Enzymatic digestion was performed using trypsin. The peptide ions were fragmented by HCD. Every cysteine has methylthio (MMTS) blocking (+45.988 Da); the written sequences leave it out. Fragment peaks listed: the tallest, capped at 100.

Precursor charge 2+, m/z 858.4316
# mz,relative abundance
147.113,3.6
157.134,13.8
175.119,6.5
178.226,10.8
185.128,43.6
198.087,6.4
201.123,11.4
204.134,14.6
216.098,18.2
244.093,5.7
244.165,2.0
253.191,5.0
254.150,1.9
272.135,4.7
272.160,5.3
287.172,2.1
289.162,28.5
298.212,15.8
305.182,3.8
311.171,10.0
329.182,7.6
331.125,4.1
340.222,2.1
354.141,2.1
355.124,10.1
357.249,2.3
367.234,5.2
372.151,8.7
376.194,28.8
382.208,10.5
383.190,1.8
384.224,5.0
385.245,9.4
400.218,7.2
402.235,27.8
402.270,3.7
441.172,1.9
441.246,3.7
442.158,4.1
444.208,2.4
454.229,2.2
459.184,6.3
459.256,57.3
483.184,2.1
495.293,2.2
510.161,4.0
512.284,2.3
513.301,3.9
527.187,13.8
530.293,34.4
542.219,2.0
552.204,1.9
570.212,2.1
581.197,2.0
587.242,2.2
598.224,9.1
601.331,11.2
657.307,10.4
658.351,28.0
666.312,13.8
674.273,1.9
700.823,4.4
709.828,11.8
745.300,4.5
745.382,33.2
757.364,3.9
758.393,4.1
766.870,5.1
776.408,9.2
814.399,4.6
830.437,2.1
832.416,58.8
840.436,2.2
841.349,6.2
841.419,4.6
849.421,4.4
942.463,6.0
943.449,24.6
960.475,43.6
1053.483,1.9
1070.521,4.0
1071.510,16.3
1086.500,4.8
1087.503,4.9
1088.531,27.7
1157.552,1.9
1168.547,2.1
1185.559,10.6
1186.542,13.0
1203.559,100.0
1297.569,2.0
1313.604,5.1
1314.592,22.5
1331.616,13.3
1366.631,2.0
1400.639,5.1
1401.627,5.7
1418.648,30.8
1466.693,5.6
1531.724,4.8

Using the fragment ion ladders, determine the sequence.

The precursor at m/z 858.4316, charge 2+, has a neutral mass of 1714.849 Da.

From a start of water plus a proton (19.018), the y ions read from the C-terminal end:
y1 147.113: +128.095 = K
y2 204.134: +57.021 = G
y3 305.182: +101.048 = T
y4 402.235: +97.053 = P
y5 459.256: +57.021 = G
y6 530.293: +71.037 = A
y7 601.331: +71.038 = A
y8 658.351: +57.020 = G
y9 745.382: +87.031 = S
y10 832.416: +87.034 = S
y11 960.475: +128.059 = Q
y12 1088.531: +128.056 = Q
y13 1203.559: +115.028 = a gap consistent with D
y14 1331.616: +128.057 = Q
y15 1418.648: +87.032 = S
y16 1531.724: +113.076 = L/I
How far from the last y ion to MH+? 184.13 = a gap that could be A + L/I

b series (read from the N-terminus; start 1.007, a proton):
b2 185.128: +184.121 = a gap that could be A + L/I
b3 298.212: +113.084 = L/I
b4 385.245: +87.033 = S
b5 513.301: +128.056 = Q

Partial sequence: {184.121}LSQ{115.028}QQSSGAAGPTGK. L stands for leucine or isoleucine, which have the same mass.

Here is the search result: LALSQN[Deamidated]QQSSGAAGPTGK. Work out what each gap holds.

Gap 184.121 -> LA (184.121)
Gap 115.028 -> N[Deamidated] (115.027)
Peptide mass: 1714.849 Da (calculated).

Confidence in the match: 0.99
Ions assigned: y1 at 147.11 | y2 at 204.13 | y3 at 305.18 | y4 at 402.24 | y5 at 459.26 | y6 at 530.29 | y7 at 601.33 | y8 at 658.35 | y9 at 745.38 | y10 at 832.42 | y11 at 960.48 | y12 at 1088.53 | y13 at 1203.56 | y14 at 1331.62 | y14++ at 666.31 | y15 at 1418.65 | y15++ at 709.83 | y16 at 1531.72 | b2 at 185.13 | b3 at 298.21 | b4 at 385.25 | b5 at 513.30 | y3-H2O at 287.17 | y4-H2O at 384.22 | y5-H2O at 441.25 | y6-H2O at 512.28 | y10-H2O at 814.40 | y11-H2O at 942.46 | y11-NH3 at 943.45 | y12-H2O at 1070.52 | y12-NH3 at 1071.51 | y13-H2O at 1185.56 | y13-NH3 at 1186.54 | y14-H2O at 1313.60 | y14-NH3 at 1314.59 | y14-H2O++ at 657.31 | y15-H2O at 1400.64 | y15-NH3 at 1401.63 | y15-H2O++ at 700.82 | y16-H2O++ at 757.36 | b4-H2O at 367.23 | b5-H2O at 495.29 | b12-H2O at 1168.55 | a2 at 157.13 | a4 at 357.25 | parent-H2O++ at 849.42 | int SQ-H2O at 198.09 | int LS at 201.12 | int SQ at 216.10 | int QN[Deamidated] at 244.09 | int ALS-H2O at 254.15 | int ALS at 272.16 | int LSQ-H2O at 311.17 | int LSQ at 329.18 | int SQN[Deamidated] at 331.13 | int QN[Deamidated]Q at 372.15 | int ALSQ at 400.22 | int LSQN[Deamidated] at 444.21 | int SQN[Deamidated]Q at 459.18